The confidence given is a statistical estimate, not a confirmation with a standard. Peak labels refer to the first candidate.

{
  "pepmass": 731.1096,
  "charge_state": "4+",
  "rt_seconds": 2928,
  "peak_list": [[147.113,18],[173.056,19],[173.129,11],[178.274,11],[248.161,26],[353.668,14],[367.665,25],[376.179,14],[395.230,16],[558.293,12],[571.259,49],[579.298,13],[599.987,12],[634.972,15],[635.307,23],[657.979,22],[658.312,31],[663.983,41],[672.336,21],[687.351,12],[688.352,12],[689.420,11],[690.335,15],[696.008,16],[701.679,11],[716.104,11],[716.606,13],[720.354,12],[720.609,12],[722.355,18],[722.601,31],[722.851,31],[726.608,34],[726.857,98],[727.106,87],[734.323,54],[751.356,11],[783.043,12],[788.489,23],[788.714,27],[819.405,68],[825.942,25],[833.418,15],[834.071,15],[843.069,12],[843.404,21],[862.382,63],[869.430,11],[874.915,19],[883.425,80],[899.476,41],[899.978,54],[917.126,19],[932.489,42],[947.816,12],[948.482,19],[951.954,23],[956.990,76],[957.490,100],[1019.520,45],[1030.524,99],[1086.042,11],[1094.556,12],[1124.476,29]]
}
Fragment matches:
ion	m/z
y(1)	147.113
b(1)	173.056
y(2)	248.161
b(5)^2	367.665
y(3)	395.230
y(4)	558.293
b(4)	571.259
y(14)^3	599.987
b(14)^3	634.972
b(14)^3 iso1	635.307
b(15)^3	663.983
y(5)	672.336
y(16)^3	687.351
b(16)^3	701.679
p-H2O^4	726.608
p-NH3^4	726.857
p-NH3^4 iso1	727.106
b(5)	734.323
b(18)^3	788.714
y(6)	819.405
y(13)^2	825.942
b(19)^3	843.069
b(19)^3 iso1	843.404
b(6)	862.382
b(13)-NH3^2	874.915
b(13)^2	883.425
y(14)^2	899.476
y(14)^2 iso1	899.978
y(21)^3	917.126
y(7)	932.489
y(15)-NH3^2	948.482
b(14)^2	951.954
y(15)^2	956.990
y(15)^2 iso1	957.490
y(8)	1019.520
y(16)^2	1030.524
y(17)-NH3^2	1086.042
y(17)^2	1094.556
b(8)	1124.476
Candidate: [+43.0058]-EQRNYQFDFLRPQHSLFNYFTK (0.80)

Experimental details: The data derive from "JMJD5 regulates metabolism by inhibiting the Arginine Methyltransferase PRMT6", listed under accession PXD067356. The study's record names Homo sapiens and Mus musculus. Recorded for this sample: genotype: JMJD5 catalytically dead mutant. Proteins were subjected to digestion with trypsin. Mass spectrometer: Orbitrap Fusion Lumos. Fragmentation method: HCD.